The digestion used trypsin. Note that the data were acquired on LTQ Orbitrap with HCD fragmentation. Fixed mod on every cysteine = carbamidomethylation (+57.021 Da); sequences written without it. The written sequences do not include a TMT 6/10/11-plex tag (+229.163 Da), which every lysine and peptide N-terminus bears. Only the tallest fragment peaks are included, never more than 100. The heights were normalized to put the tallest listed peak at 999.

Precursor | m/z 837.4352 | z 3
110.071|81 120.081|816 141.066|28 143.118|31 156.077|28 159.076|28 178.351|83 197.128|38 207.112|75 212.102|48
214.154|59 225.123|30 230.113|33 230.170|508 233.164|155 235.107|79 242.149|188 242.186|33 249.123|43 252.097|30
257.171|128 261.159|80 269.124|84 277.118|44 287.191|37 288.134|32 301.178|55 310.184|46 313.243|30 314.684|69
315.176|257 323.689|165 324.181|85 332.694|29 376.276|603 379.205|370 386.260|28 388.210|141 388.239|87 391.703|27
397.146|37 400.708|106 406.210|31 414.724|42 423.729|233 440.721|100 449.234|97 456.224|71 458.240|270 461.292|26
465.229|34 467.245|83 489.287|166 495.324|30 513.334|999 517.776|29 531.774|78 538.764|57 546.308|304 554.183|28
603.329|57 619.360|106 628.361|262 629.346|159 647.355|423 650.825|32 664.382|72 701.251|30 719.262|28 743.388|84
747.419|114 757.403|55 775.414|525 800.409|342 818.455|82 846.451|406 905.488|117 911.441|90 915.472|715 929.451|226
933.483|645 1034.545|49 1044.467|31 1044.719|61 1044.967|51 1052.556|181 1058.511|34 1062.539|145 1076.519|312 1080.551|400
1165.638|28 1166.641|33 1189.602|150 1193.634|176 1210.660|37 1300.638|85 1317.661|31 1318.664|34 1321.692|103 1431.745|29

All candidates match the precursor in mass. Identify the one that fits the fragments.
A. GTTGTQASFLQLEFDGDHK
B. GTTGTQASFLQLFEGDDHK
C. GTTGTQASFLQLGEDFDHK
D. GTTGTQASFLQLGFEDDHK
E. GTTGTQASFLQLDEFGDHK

Result: B, GTTGTQASFLQLFEGDDHK. Per candidate, the matched b and y ions number 22 for A, 25 for B, 20 for C, 21 for D and 20 for E.

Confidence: very strong, 99%
Peak assignments:
- 110.071: imm(H)
- 120.081: imm(F)
- 141.066: TG-H2O internal
- 159.076: TG internal
- 207.112: SF-CO internal
- 212.102: TQ-H2O internal
- 214.154: LQ-CO internal
- 230.113: TQ internal
- 230.170: whole tag
- 233.164: FL-CO internal
- 235.107: SF internal
- 242.149: LQ internal
- 249.123: FE-CO internal
- 257.171: y_2^2
- 261.159: FL internal
- 277.118: FE internal
- 287.191: b_1
- 314.684: y_3^2
- 376.276: y_1
- 388.239: b_2
- 391.703: y_5-H2O^2
- 400.708: y_5^2
- 456.224: y_6-H2O^2
- 461.292: a_3
- 465.229: y_6^2
- 489.287: b_3
- 495.324: y_2-H2O
- 513.334: y_2
- 538.764: y_7^2
- 546.308: b_4
- 619.360: a_5
- 628.361: y_3
- 629.346: b_5-H2O
- 647.355: b_5
- 650.825: y_9-NH3^2
- 743.388: y_4
- 747.419: a_6
- 757.403: b_6-H2O
- 775.414: b_6
- 800.409: y_5
- 818.455: a_7
- 846.451: b_7
- 905.488: a_8
- 911.441: y_6-H2O
- 915.472: b_8-H2O
- 929.451: y_6
- 933.483: b_8
- 1052.556: a_9
- 1058.511: y_7-H2O
- 1062.539: b_9-H2O
- 1076.519: y_7
- 1080.551: b_9
- 1165.638: a_10
- 1166.641: a_10 M+1
- 1189.602: y_8
- 1193.634: b_10
- 1300.638: y_9-NH3
- 1317.661: y_9
- 1318.664: y_9 M+1
- 1321.692: b_11